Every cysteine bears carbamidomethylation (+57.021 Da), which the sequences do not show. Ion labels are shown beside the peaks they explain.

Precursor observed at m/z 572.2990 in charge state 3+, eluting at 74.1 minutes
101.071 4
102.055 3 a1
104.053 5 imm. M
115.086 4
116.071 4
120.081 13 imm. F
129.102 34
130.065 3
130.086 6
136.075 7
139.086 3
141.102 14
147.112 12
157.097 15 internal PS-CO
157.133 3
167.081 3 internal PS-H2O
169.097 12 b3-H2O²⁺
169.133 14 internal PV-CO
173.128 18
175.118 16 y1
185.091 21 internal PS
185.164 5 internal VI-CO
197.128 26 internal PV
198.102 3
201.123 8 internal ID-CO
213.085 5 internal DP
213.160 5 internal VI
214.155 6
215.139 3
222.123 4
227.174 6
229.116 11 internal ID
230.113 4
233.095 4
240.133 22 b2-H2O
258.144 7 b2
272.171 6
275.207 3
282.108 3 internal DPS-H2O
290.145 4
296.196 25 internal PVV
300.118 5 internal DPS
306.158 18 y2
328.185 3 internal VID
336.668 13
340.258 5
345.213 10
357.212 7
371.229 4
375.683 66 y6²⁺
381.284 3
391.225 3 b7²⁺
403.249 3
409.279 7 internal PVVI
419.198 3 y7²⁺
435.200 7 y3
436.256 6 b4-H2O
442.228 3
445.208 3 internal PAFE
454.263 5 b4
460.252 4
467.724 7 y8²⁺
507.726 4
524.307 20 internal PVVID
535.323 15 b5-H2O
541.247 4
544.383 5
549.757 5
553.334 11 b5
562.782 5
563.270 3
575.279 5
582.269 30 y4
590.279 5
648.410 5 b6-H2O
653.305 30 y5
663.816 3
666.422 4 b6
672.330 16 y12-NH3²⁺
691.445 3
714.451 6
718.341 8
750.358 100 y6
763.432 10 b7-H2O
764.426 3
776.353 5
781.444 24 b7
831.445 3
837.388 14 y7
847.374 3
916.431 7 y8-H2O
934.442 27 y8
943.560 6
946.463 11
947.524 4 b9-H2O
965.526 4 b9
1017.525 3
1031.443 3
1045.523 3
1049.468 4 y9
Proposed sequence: EKPVVIDPSPAFEMR (prob. 0.99)
PTMs: none | Theoretical neutral mass: 1713.8760 Da | Error: -0.5 ppm | Matched intensity: 69% | Order taken from the database: E1-K2, P3-V4
Probable co-eluting peptide: FDREIDIGVPDEVGR, 3+, precursor 572.95. Ions: y4 460.252, y5 575.279, b6 776.353, b8 946.463, b9 1045.523

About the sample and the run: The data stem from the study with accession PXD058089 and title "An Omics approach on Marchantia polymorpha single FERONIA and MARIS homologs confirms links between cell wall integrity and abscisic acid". Species of origin: Marchantia polymorpha. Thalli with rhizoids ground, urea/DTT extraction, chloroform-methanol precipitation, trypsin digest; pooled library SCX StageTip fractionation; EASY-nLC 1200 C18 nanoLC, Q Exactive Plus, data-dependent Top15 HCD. Sample conditions: run type: fraction series; material: thallus with rhizoids; pooled conditions: Tak-1, Tak-2, Mpfer-1, Mpmri-1; extract: strong cation exchange fractionation; fraction: SCX fraction 8. Enzyme: trypsin. These are HCD spectra acquired on Q Exactive Plus.